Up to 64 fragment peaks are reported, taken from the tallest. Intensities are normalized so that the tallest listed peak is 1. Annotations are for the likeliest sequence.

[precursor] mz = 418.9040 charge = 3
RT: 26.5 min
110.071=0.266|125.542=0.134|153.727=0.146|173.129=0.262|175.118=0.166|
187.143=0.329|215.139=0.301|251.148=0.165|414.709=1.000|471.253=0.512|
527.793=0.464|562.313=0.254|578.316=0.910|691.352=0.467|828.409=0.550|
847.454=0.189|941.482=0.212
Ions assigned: 175.12 y1 +R; 562.31 y4 +MQK; 691.35 y5 +E; 828.41 y6 +H; 414.71 y6^2; 471.25 y7^2 +L; 527.79 y8^2 +L; 578.32 y9^2 +T; 173.13 a2; 187.14 internal TL-28; 215.14 internal TL; 251.15 internal LH; 110.07 imm. H
Candidates:
1) VTLLHEMQKR (prob. 99%)
Monoisotopic mass: 1253.6914 Da
Precursor error: -1.0 ppm
Backbone bonds with an ion: 7 of 9
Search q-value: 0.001
Organism: Eubacterium maltosivorans
Precursor neutral mass: 1253.690 Da
Peptide ends: one end was not made by the enzyme
Order taken from the database: M7-K9

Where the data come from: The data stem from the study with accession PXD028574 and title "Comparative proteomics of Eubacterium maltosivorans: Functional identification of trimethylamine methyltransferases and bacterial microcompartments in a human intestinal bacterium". The sample analysed here came from Eubacterium maltosivorans. Recorded for this sample: material: cells; medium: basal medium with 2.5 g/L peptone and 2.5 g/L yeast extract; treatment: carnitine; dose: 20 mM; time: late exponential phase. Proteins were proteolysed with trypsin. The instrument was Orbitrap Exploris 480, and the fragmentation method was HCD.